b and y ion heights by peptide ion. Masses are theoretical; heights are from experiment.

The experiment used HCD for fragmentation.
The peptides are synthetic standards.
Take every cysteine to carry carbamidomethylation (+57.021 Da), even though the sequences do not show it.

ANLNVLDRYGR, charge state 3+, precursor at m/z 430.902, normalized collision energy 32
```
779.416 : 3 y6
666.332 : 2 y5
610.331 : 35 y10++
558.793 : 8 b10++
553.309 : 100 y9++
551.305 : 4 y4
496.767 : 72 y8++
439.746 : 57 y7++
413.214 : 2 b4
395.204 : 13 y3
390.212 : 31 y6++
333.670 : 10 y5++
299.171 : 3 b3
276.156 : 44 y4++
232.140 : 4 y2
186.087 : 31 b2
175.119 : 18 y1
```

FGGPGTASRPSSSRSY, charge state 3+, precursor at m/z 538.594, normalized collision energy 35
```
783.363 : 10 y7
733.853 : 100 y15++
705.342 : 43 y14++
676.831 : 36 y13++
628.305 : 88 y12++
599.794 : 28 y11++
549.270 : 24 y10++
513.752 : 9 y9++
470.236 : 2 y8++
392.185 : 1 y7++
269.113 : 2 y2
262.119 : 8 b3
205.097 : 22 b2
182.081 : 2 y1
```

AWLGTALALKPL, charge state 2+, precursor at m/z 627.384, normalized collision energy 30
```
996.645 : 25 y10
897.519 : 4 b9
883.561 : 25 y9
826.540 : 5 y8
784.435 : 8 b8
725.492 : 7 y7
713.398 : 5 b7
654.455 : 9 y6
600.314 : 7 b6
541.371 : 8 y5
529.277 : 3 b5
470.334 : 4 y4
428.229 : 4 b4
371.208 : 9 b3
357.250 : 24 y3
258.124 : 100 b2
229.155 : 93 y2
132.102 : 12 y1
```

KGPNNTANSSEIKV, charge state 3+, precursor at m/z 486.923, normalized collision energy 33
```
847.452 : 9 y8
797.390 : 16 b8
776.415 : 62 y7
683.347 : 37 b7
671.341 : 9 b13++
662.372 : 31 y6
612.310 : 59 b6
575.340 : 31 y5
511.262 : 47 b5
488.308 : 22 y4
442.715 : 9 b9++
399.199 : 6 b8++
397.219 : 31 b4
359.265 : 47 y3
342.177 : 6 b7++
306.659 : 50 b6++
288.174 : 6 y5++
283.176 : 3 b3
256.135 : 12 b5++
246.181 : 100 y2
186.124 : 16 b2
118.086 : 72 y1
```

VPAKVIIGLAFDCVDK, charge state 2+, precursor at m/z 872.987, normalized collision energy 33
```
1548.845 : 13 y14
1477.808 : 5 y13
1349.713 : 46 y12
1250.645 : 84 y11
1137.561 : 72 y10
1109.708 : 4 b11
1024.477 : 100 y9
967.455 : 19 y8
962.640 : 9 b10
891.603 : 8 b9
854.371 : 32 y7
823.453 : 23 y15++
783.334 : 27 y6
778.519 : 7 b8
739.408 : 13 y13++
721.497 : 32 b7
636.266 : 27 y5
608.413 : 45 b6
521.239 : 43 y4
495.329 : 67 b5
396.261 : 75 b4
361.208 : 11 y3
268.166 : 19 b3
262.140 : 26 y2
197.128 : 35 b2
147.113 : 20 y1
```

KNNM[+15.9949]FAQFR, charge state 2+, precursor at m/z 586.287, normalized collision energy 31
```
1043.473 : 98 y8
929.430 : 63 y7
850.388 : 8 b7
815.387 : 28 y6
722.329 : 5 b6
668.352 : 100 y5
521.283 : 69 y4
465.219 : 3 y7++
450.246 : 29 y3
357.188 : 8 b3
322.187 : 26 y2
243.145 : 23 b2
175.119 : 35 y1
```

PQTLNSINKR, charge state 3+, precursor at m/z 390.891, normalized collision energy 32
```
945.548 : 3 y8
844.500 : 11 y7
731.416 : 42 y6
641.325 : 7 b6
617.373 : 39 y5
554.293 : 10 b5
530.341 : 26 y4
473.277 : 7 y8++
440.250 : 11 b4
422.754 : 6 y7++
417.257 : 100 y3
366.212 : 9 y6++
327.166 : 29 b3
309.190 : 9 y5++
303.214 : 18 y2
265.674 : 4 y4++
226.119 : 37 b2
209.132 : 3 y3++
175.119 : 47 y1
```

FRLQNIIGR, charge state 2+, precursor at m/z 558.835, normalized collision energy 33
```
942.552 : 33 b8
885.531 : 28 b7
813.494 : 100 y7
772.446 : 49 b6
700.410 : 38 y6
659.362 : 42 b5
572.352 : 35 y5
545.319 : 8 b4
485.301 : 12 y8++
458.309 : 14 y4
417.261 : 6 b3
386.727 : 6 b6++
345.224 : 24 y3
330.185 : 8 b5++
304.177 : 21 b2
232.140 : 23 y2
175.119 : 58 y1
```

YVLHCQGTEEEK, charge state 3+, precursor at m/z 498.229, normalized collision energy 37
```
1117.458 : 10 y9
1088.483 : 1 b9
980.399 : 73 y8
858.393 : 2 b7
820.368 : 12 y7
801.371 : 2 b6
692.310 : 44 y6
673.313 : 3 b5
665.309 : 7 y11++
635.288 : 14 y5
615.775 : 17 y10++
559.233 : 100 y9++
534.241 : 18 y4
513.282 : 5 b4
490.703 : 3 y8++
405.198 : 17 y3
276.155 : 45 y2
263.139 : 21 b2
203.103 : 4 y3++
147.113 : 44 y1
```

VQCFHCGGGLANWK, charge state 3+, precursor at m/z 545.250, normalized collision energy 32
```
1246.579 : 5 y11
1099.510 : 23 y10
1003.387 : 4 b9
962.451 : 72 y9
889.344 : 12 b7
802.421 : 57 y8
767.838 : 20 y13++
745.399 : 20 y7
703.808 : 100 y12++
688.378 : 12 y6
672.292 : 5 b5
631.356 : 7 y5
623.793 : 18 y11++
550.259 : 79 y10++
518.272 : 43 y4
481.729 : 5 y9++
447.235 : 33 y3
388.165 : 7 b3
333.192 : 49 y2
228.134 : 45 b2
147.113 : 35 y1
```